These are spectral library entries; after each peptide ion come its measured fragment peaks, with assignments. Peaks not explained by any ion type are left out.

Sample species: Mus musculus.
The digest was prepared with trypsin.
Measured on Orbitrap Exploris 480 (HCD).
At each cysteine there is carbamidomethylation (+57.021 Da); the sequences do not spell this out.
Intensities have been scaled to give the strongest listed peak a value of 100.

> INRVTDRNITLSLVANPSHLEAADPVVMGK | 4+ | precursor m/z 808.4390
- 104.053; 8 <immonium M>
- 110.071; 92 <immonium H>
- 129.102; 18 <y1-H2O>
- 130.086; 8 <y1-NH3>
- 147.113; 15 <y1>
- 169.133; 8 <int. PV-CO>
- 186.123; 9 <y2-H2O>
- 197.128; 8 <int. PV>
- 204.134; 44 <y2>
- 223.155; 4 <int. HL-CO>
- 251.150; 6 <int. HL>
- 296.197; 9 <int. PVV>
- 335.175; 45 <y3>
- 434.243; 22 <y4>
- 630.364; 51 <y6>
- 633.830; 12 <y12++>
- 692.389; 19 <b12++>
- 699.379; 16 <b6>
- 701.388; 17 <b19+++>
- 725.871; 5 <y14++>
- 739.082; 17 <b20+++>
- 745.393; 5 <y7>
- 748.931; 27 <b13++>
- 782.098; 36 <b21+++>
- 798.466; 25 <b14++>
- 804.185; 7 <precursor-NH3++++>
- 804.431; 6 <precursor-NH3++++ M+1>
- 805.780; 26 <b22+++>
- 816.427; 7 <y8>
- 829.460; 12 <b23+++>
- 833.983; 33 <b15++>
- 867.797; 100 <b24+++>
- 887.466; 12 <y9>
- 891.005; 83 <b16++>
- 900.147; 12 <b25+++>
- 933.171; 9 <b26+++>
- 933.505; 17 <b26+++ M+1>
- 939.533; 5 <b17++>
- 974.042; 37 <b18-H2O++>
- 983.047; 65 <b18++>
- 1016.507; 23 <y10>
- 1051.583; 8 <b19++>
- 1129.592; 15 <y11>
- 1266.660; 5 <y12>
- 1301.194; 9 <b24++>
- 1301.694; 16 <b24++ M+1>
Probability: 99%

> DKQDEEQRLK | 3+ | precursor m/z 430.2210
- 101.071; 14 <immonium Q>
- 102.055; 31 <immonium E>
- 112.087; 7 <immonium R-NH3>
- 129.102; 100 <y1-H2O>
- 130.086; 20 <y1-NH3>
- 147.113; 17 <y1>
- 226.118; 24 <b2-H2O>
- 244.095; 4 <int. QD>
- 244.129; 9 <b2>
- 260.198; 4 <y2>
- 264.170; 7 <y4-NH3++>
- 272.682; 9 <y4++>
- 328.198; 9 <y5-H2O++>
- 372.188; 8 <b3>
- 391.877; 12 <y9+++>
- 392.722; 12 <y6-H2O++>
- 399.273; 4 <y3-NH3>
- 401.725; 9 <y6++>
- 416.298; 8 <y3>
- 424.221; 5 <precursor-H2O+++>
- 424.549; 10 <precursor-NH3+++>
- 459.239; 21 <y7++>
- 487.213; 11 <b4>
- 514.261; 30 <y8-H2O++>
- 514.756; 57 <y8-NH3++>
- 523.267; 17 <y8++>
- 527.332; 11 <y4-NH3>
- 544.355; 31 <y4>
- 616.253; 4 <b5>
- 655.388; 4 <y5-H2O>
- 656.373; 6 <y5-NH3>
- 673.399; 17 <y5>
- 802.443; 8 <y6>
- 900.435; 4 <y7-NH3>
Probability: 99%

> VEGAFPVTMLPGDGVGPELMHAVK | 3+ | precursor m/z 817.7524
- 102.055; 6 <immonium E>
- 104.053; 12 <immonium M>
- 120.081; 33 <immonium F>
- 129.102; 5 <y1-H2O>
- 147.113; 8 <y1>
- 155.082; 6 <int. PG>
- 169.133; 21 <int. PV-CO>
- 197.128; 17 <int. PV>
- 201.123; 41 <a2>
- 205.100; 6 <int. TM-CO>
- 229.118; 34 <b2>
- 233.095; 14 <int. TM>
- 258.109; 24 <int. EGA>
- 270.108; 15 <int. PGD>
- 276.134; 11 <int. GAF>
- 280.165; 18 <int. PVT-H2O>
- 286.140; 45 <b3>
- 298.176; 41 <int. PVT>
- 317.218; 9 <y3>
- 327.130; 17 <int. PGDG>
- 329.183; 16 <a4>
- 346.180; 7 <int. TML>
- 357.176; 25 <b4>
- 405.176; 16 <int. EGAF>
- 426.196; 9 <int. PGDGV>
- 429.217; 44 <int. PVTM>
- 454.281; 18 <y4>
- 462.751; 11 <y8++>
- 476.249; 15 <a5>
- 491.264; 18 <y9++>
- 504.248; 10 <b5>
- 542.302; 29 <int. PVTML>
- 585.319; 12 <y5>
- 694.854; 5 <y14-H2O++>
- 698.401; 12 <y6>
- 703.858; 42 <y14++>
- 760.400; 8 <y15++>
- 783.409; 8 <b8-H2O>
- 827.440; 7 <y7>
- 924.498; 21 <y8>
- 974.507; 7 <y19++>
- 981.519; 54 <y9>
- 1137.606; 23 <y11>
- 1309.666; 11 <y13>
- 1388.693; 8 <y14-H2O>
- 1406.712; 100 <y14>
- 1519.797; 8 <y15>
Probability: 99%